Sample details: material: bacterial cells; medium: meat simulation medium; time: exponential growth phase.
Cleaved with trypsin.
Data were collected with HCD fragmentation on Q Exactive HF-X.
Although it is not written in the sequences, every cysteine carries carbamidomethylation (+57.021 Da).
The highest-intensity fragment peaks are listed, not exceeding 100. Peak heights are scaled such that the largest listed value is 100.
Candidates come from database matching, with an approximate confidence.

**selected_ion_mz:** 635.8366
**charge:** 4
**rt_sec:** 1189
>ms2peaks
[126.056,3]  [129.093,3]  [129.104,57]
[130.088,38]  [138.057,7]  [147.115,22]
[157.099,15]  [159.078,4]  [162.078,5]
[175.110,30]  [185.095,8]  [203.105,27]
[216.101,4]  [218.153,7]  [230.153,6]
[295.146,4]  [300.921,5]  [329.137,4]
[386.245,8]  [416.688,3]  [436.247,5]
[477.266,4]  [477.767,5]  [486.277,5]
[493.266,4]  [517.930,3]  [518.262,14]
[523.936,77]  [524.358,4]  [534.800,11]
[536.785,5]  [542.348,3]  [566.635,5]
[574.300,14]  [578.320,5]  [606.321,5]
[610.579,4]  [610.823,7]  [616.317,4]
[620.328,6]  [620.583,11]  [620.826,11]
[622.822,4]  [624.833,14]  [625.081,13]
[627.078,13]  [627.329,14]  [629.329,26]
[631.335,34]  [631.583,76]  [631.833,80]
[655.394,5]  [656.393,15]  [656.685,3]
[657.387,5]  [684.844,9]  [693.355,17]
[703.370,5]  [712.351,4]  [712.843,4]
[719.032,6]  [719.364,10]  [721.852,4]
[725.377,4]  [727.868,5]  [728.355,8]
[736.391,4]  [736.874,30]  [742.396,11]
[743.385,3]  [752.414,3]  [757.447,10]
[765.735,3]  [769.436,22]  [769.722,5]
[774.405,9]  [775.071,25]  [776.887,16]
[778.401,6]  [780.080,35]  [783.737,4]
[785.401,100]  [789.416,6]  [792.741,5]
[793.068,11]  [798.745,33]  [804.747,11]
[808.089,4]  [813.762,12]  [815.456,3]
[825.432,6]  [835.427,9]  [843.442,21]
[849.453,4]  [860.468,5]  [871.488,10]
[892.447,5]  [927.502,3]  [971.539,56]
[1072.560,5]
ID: TTNTRPATKPSQGQSNNTNRPAAK [confident]
Modifications: none | Precursor mass error: +12.6 ppm | Share of listed intensity explained: 76% | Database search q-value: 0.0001 | From protein: Translation initiation factor IF-2 (infB, A0AAW9JZQ6) | Residues: 111-134 | Protein's organism: Carnobacterium maltaromaticum | Observed mass: 2539.317 Da
Labelled peaks:
y1-H2O: 129.104
y1-NH3: 130.088
y1: 147.115
a2: 175.110
b2-H2O: 185.095
b2: 203.105
internal-TN: 216.101
y2: 218.153
internal-TK: 230.153
y4: 386.245
y8++: 436.247
b9-H2O++: 477.266
b9++: 486.277
y9++: 493.266
y15+++: 523.936
b10++: 534.800
y10++: 536.785
y5: 542.348
y16+++: 566.635
b5: 574.300
b11++: 578.320
y23++++: 610.579
y12++: 629.329
precursor-H2O++++: 631.335
precursor-NH3++++: 631.583
precursor-NH3++++ isotope: 631.833
y6: 656.393
y13-NH3++: 684.844
y13++: 693.355
b20+++: 719.032
b20+++ isotope: 719.364
y14-H2O++: 727.868
y14-NH3++: 728.355
y14++: 736.874
b7: 742.396
y7: 757.447
b22+++: 775.071
y15-NH3++: 776.887
b15++: 778.401
y22+++: 780.080
y15++: 785.401
b23+++: 798.745
y23+++: 813.762
b8-H2O: 825.432
b16++: 835.427
b8: 843.442
y16++: 849.453
y8: 871.488
b17++: 892.447
b9: 971.539
y10: 1072.560